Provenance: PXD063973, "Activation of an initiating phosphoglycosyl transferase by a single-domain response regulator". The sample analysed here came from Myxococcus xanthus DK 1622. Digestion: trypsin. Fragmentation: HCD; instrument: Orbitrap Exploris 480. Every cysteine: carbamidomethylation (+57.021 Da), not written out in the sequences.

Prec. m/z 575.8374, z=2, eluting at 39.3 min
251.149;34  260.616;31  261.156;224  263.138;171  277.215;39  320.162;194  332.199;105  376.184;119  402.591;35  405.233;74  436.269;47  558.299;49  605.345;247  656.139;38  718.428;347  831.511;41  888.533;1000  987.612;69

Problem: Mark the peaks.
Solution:
- y3, 405.233
- y5, 605.345
- y6, 718.428
- y7, 831.511
- y8, 888.533
- y9, 987.612
- b2, 263.138
- b3, 320.162

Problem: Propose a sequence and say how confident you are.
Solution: YVGLLSLVMR - very strong

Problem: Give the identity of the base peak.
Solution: At m/z 888.533: y8, corresponding to the last 8 residues (GLLSLVMR), charge 1+.

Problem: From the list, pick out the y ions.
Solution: y3, y5, y6, y7, y8 and y9.

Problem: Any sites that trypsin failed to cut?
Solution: None present.